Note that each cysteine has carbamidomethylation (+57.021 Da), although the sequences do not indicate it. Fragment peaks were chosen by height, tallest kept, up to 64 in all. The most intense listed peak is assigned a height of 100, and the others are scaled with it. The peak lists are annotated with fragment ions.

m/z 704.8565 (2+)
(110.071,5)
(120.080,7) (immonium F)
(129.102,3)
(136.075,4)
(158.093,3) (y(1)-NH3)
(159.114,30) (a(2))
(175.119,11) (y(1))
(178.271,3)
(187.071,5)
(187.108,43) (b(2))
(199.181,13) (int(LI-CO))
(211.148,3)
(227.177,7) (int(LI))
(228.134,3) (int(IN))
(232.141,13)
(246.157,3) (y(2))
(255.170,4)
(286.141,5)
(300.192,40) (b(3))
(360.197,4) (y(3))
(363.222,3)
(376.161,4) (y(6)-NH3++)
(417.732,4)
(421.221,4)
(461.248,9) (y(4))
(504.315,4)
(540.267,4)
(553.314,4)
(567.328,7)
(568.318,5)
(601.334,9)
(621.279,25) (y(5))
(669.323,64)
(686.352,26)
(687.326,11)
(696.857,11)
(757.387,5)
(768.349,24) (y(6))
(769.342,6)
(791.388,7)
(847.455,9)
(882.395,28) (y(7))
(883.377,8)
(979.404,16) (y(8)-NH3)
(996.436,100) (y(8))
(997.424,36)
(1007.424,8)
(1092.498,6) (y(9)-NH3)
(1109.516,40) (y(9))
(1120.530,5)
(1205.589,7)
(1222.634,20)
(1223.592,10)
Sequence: SVLINNFCTNAR
Conf.: 0.99
PTMs: only the fixed ones | Share of listed intensity explained: 56% | Precursor neutral mass: 1407.698 Da

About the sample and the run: Sample conditions: organism: Paraescarpia echinospica with endosymbiont; material: trophosome; setting: deep-sea cold seep. Proteins were cut into peptides with trypsin. Which instrument? LTQ Orbitrap.